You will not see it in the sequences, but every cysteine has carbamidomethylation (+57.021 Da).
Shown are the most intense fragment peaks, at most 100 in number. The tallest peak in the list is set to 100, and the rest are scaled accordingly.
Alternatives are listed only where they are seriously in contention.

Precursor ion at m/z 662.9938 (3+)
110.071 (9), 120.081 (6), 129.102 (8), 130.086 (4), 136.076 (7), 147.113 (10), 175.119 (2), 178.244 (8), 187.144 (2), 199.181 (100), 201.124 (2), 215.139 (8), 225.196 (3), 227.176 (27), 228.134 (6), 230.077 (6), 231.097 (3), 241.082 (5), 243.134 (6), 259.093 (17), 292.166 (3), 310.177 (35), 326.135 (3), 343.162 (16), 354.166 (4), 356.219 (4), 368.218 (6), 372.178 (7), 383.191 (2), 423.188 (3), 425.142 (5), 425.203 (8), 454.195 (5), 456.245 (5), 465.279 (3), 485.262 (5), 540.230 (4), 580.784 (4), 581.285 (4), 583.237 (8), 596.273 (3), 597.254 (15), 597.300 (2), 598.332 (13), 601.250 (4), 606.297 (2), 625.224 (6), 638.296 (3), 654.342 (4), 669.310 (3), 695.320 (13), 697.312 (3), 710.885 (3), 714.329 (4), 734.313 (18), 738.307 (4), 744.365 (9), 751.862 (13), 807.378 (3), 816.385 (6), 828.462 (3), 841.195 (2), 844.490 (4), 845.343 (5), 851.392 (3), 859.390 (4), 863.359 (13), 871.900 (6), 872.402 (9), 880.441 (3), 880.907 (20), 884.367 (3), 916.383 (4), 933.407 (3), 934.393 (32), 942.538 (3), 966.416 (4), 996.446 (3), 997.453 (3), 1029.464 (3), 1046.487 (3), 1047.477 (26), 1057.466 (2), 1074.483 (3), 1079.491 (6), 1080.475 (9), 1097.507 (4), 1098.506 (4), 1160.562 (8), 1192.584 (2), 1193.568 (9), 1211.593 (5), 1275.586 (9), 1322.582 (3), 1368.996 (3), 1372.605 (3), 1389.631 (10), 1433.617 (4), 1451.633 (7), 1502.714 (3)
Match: LIEELNDLLAEHGN(deam)DYK (0.99)
PTMs: deamidation on N14
Molecular formula: C87H135N21O32
Monoisotopic mass: 1985.9582 Da
Matched intensity: 71%
Cleavages seen: 15 of 16
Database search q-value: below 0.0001
Species: Prevotella intermedia
Order taken from the database: none
Assigned peaks:
m/z 147.113: y1
m/z 310.177: y2
m/z 425.203: y3
m/z 540.230: y4
m/z 597.254: y5
m/z 734.313: y6
m/z 863.359: y7
m/z 934.393: y8
m/z 1047.477: y9
m/z 1160.562: y10
m/z 580.784: y10++
m/z 1275.586: y11
m/z 638.296: y11++
m/z 1389.631: y12
m/z 695.320: y12++
m/z 1502.714: y13
m/z 751.862: y13++
m/z 816.385: y14++
m/z 880.907: y15++
m/z 227.176: b2
m/z 356.219: b3
m/z 485.262: b4
m/z 129.102: y1-H2O
m/z 130.086: y1-NH3
m/z 292.166: y2-H2O
m/z 845.343: y7-H2O
m/z 916.383: y8-H2O
m/z 1029.464: y9-H2O
m/z 1372.605: y12-NH3
m/z 807.378: y14-H2O++
m/z 871.900: y15-H2O++
m/z 199.181: a2
m/z 215.139: internal-IE-CO
m/z 228.134: internal-LN
m/z 230.077: internal-ND
m/z 231.097: internal-EE-CO
m/z 241.082: internal-EE-H2O
m/z 243.134: internal-IE
m/z 259.093: internal-EE
m/z 343.162: internal-LND
m/z 354.166: internal-IEE-H2O
m/z 372.178: internal-IEE
m/z 425.142: internal-HGN(deam)D
m/z 456.245: internal-LNDL
m/z 110.071: imm(H)
m/z 136.076: imm(Y)
m/z 581.285: y10++ 13C
m/z 872.402: y15-H2O++ 13C

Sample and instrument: The analysed material came from Prevotella intermedia ATCC 25611 = DSM 20706. Conditions of this sample: strain: ATCC 25611. The protease used was trypsin. Fragmentation was carried out by HCD, with Orbitrap Fusion Lumos as the instrument.